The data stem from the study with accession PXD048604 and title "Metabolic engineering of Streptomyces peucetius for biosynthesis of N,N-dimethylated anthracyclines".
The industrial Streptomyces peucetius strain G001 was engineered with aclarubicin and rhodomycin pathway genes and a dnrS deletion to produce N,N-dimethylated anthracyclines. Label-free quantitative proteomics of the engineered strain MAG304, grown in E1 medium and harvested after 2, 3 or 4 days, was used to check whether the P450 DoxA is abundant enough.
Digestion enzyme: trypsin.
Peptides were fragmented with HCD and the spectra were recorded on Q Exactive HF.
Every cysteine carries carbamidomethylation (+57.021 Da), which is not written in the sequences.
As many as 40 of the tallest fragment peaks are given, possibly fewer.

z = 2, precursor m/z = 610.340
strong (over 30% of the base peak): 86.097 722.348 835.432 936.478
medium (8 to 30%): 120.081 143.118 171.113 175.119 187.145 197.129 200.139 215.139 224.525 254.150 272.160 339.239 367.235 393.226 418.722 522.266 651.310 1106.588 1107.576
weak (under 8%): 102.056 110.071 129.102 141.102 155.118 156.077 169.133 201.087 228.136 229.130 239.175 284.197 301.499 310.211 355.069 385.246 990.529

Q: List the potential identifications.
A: IGLTIAEEFAR
Chance of being right: 99%

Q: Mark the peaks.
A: 86.097 [Imm-L/I], 722.348 [y6], 835.432 [y7], 936.478 [y8], 171.113 [b2], 367.235 [b4-H2O], 651.310 [y5], 187.145 [internal-LT-CO], 175.119 [y1], 254.150 [internal-GLT-H2O], 522.266 [y4], 1106.588 [y10], 215.139 [internal-LT], 120.081 [Imm-F], 272.160 [internal-GLT], 143.118 [a2], 393.226 [y3], 197.129 [internal-LT-H2O], 284.197 [b3], 385.246 [b4], 102.056 [Imm-E], 201.087 [internal-AE], 229.130 [y2-NH3]

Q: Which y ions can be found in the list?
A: y1, y3, y4, y5, y6, y7, y8 and y10.

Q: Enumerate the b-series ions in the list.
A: b2, b3 and b4.

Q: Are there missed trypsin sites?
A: The peptide contains none.